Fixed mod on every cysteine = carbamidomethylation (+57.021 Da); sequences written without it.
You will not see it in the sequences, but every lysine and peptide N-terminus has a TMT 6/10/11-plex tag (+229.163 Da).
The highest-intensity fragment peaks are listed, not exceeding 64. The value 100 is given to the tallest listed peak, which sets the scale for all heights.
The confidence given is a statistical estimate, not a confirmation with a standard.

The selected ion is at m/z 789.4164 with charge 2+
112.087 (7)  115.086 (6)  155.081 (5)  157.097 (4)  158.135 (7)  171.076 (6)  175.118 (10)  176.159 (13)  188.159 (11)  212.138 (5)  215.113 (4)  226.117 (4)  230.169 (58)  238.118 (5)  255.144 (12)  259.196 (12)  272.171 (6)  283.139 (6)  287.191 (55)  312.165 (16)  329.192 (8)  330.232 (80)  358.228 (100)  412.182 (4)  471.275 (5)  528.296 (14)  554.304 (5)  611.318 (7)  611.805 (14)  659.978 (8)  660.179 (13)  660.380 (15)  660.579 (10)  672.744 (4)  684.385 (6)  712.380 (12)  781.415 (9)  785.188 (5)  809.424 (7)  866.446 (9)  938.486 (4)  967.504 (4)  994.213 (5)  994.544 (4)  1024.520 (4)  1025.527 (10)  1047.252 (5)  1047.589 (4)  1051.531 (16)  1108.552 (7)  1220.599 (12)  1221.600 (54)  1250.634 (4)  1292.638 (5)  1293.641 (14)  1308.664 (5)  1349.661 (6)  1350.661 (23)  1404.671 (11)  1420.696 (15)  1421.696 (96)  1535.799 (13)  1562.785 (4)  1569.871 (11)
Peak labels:
y1+: 175.12
y2+: 272.17
y3+: 329.19
y5+: 554.30
y6+: 611.32
y8+: 809.42
y13+: 1220.60
b1+: 287.19
b2+: 358.23
b3+: 471.28
b4+: 528.30
b6+: 712.38
b8+: 866.45
b9+: 967.50
b10+: 1024.52
y2-NH3+: 255.14
y3-NH3+: 312.17
a1+: 259.20
a2+: 330.23
a6+: 684.39
int. GP: 155.08
int. P[+15.9949]G: 171.08
int. PQ: 226.12
int. GPQ: 283.14
int. P[+15.9949]GP[+15.9949]AG: 412.18
Imm-R-NH3: 112.09
whole tag: 230.17
Sequence: GAP[+15.9949]GP[+15.9949]AGPTGPQGPR [75%]
Measured neutral mass: 1576.818 Da

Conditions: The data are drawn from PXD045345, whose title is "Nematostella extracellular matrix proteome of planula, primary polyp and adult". Taxon: Nematostella vectensis. The sample: material: decellularized mesoglea (extracellular matrix). Protease for the digest: trypsin. The measurements were made on Q Exactive.